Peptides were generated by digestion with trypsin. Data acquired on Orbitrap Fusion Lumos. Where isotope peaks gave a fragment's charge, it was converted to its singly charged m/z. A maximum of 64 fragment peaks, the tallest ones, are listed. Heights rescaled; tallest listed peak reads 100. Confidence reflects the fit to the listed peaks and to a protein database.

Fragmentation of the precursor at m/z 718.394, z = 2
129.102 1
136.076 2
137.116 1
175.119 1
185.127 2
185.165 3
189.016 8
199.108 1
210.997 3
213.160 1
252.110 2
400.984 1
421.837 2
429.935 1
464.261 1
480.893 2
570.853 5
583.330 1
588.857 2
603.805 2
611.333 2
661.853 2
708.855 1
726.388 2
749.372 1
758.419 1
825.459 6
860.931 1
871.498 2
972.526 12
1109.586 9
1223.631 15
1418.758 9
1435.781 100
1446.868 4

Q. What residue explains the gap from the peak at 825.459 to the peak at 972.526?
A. The spacing comes out at 147.067. That corresponds to phenylalanine (F), residue mass 147.068.

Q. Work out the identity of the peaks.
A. 185.127 y1 +R(+10), 726.388 y5, 825.459 y6 +V, 972.526 y7 +F, 1109.586 y8 +H, 1223.631 y9 +N, 661.853 y10^2 +V, 213.160 b2 +LV, 464.261 b4 +NH, 611.333 b5 +F, 603.805 y9-NH3^2, 185.165 a2, 1435.781 p

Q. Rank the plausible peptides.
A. LVNHFVEEFK(+8)R(+10) (0.99)